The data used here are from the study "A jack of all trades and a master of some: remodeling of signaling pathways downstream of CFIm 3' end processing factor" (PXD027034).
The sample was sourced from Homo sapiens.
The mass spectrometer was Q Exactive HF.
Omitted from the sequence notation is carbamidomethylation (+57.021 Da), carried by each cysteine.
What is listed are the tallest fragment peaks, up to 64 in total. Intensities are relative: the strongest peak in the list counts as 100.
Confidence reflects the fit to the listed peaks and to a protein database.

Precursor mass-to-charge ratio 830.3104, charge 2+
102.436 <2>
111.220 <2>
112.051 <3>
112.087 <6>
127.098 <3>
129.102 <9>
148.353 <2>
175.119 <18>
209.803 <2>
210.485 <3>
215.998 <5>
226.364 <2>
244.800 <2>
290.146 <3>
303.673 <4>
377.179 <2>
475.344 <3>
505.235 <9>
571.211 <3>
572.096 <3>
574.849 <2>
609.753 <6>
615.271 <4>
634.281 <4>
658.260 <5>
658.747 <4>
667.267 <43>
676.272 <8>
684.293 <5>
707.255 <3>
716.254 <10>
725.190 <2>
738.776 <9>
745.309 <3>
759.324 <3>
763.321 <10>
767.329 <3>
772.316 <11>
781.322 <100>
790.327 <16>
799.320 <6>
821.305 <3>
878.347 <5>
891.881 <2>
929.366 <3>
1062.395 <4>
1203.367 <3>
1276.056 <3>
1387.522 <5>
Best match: IDDRDS[Phospho]DEEGASDR
Reliability: near certain
Other possibilities: -
Modifications: phosphorylation on S6
Molecular formula: C59H95N20O34P
Monoisotopic mass: 1658.6057 Da
Precursor error: +0.3 ppm
Share of listed intensity explained: 68%
Backbone bonds with an ion: 10 of 13
Observed mass: 1658.606 Da
Residues whose order the peaks leave open: I1-D2, R4-D5, G10-A11
Peak labels: precursor-H3PO4++ at 781.322, y12-H3PO4++ at 667.267, y1 at 175.119, y12++ at 716.254, y7 at 763.321, y5 at 505.235, y11-H3PO4++ at 609.753, b7-H3PO4 at 799.320, imm. R-NH3 at 112.087, y8 at 878.347, b6-H3PO4 at 684.293, b13-H3PO4 at 1387.522, y10-H3PO4 at 1062.395, y6 at 634.281, y11++ at 658.747, b5 at 615.271, y7-H2O at 745.309, y2 at 290.146, precursor-H2O++ at 821.305, y12-H2O++ at 707.255, y3 at 377.179